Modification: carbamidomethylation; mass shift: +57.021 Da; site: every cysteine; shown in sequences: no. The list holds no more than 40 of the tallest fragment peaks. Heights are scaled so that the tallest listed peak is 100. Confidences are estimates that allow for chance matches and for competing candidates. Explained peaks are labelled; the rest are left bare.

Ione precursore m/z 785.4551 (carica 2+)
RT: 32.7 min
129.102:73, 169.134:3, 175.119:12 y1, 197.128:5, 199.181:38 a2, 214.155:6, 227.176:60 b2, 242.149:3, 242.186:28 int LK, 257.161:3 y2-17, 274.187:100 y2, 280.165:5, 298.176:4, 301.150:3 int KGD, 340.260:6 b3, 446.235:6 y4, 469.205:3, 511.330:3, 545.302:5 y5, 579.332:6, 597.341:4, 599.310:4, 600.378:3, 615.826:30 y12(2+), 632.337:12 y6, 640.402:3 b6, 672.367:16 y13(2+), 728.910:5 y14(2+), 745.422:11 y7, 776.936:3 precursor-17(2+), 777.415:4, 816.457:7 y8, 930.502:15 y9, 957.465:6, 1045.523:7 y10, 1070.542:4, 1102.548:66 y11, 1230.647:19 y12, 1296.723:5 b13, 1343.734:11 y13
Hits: {"ILLKGDNALSVGDVR": "very high, 99%"}
Modified residues: none; Calculated monoisotopic mass: 1568.8886 Da; Mass error: +4.5 ppm; Backbone bonds with an ion: 13 of 14; Species: Myxococcus xanthus; Precursor neutral mass: 1568.896 Da; Order taken from the database: G12-D13

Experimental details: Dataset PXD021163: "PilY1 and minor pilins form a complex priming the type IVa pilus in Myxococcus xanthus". Organism of origin: Myxococcus xanthus DK 1622. The digestion used trypsin. Measurements were performed with Q Exactive as the instrument.